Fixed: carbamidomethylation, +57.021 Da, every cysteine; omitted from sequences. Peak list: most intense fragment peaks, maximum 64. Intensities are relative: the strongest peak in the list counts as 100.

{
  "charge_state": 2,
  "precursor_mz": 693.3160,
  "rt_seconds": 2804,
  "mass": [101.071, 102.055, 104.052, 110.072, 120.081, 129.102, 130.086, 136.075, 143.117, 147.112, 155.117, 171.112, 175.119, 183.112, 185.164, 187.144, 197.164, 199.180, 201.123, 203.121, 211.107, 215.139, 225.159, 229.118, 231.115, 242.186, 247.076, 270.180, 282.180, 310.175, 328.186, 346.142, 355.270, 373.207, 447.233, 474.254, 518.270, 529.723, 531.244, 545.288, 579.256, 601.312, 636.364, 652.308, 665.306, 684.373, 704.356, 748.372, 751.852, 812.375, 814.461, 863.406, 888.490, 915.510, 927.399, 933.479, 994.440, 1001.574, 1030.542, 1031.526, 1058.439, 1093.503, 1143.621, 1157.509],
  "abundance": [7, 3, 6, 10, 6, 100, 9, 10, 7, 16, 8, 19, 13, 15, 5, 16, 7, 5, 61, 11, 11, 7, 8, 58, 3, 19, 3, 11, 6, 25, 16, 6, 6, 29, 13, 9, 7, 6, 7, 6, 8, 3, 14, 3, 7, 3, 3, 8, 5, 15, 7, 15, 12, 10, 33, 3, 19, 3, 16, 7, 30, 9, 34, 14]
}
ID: EVVMDFM[Oxidation]AHYK (prob. 0.99)
Modifications: oxidation on M7
Theoretical neutral mass: 1384.6155 Da
Error: +1.4 ppm
Explained intensity: 62%
Neutral mass: 1384.617 Da
Order taken from the database: E1-V2
Peak assignments: a1 102.055; imm(M) 104.052; imm(H) 110.072; imm(F) 120.081; y1-H2O 129.102; y1-NH3 130.086; imm(Y) 136.075; y1 147.112; a2 201.123; int(VM-CO) 203.121; b2-H2O 211.107; b2 229.118; int(VM) 231.115; int(MD) 247.076; y2 310.175; b3 328.186; int(VMD) 346.142; y3 447.233; y4 518.270; y8++ 529.723; y9++ 579.256; y5 665.306; y6-CH4SO 748.372; y6 812.375; y7-CH4SO 863.406; y7 927.399; y8-CH4SO 994.440; y8 1058.439; y9-CH4SO 1093.503; y9 1157.509
Likely interfering peptide: IKLDTGLVATPEK (2+, m/z 692.91): b2 242.186; b3 355.270; y3 373.207; y4 474.254; y5 545.288; y8 814.461; y9 915.510; y10 1030.542; y11 1143.621

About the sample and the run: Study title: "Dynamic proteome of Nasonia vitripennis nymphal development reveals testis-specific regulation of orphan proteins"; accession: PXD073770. Organism of origin: Nasonia vitripennis. Proteins were proteolysed with trypsin. Instrument of acquisition: Q Exactive HF.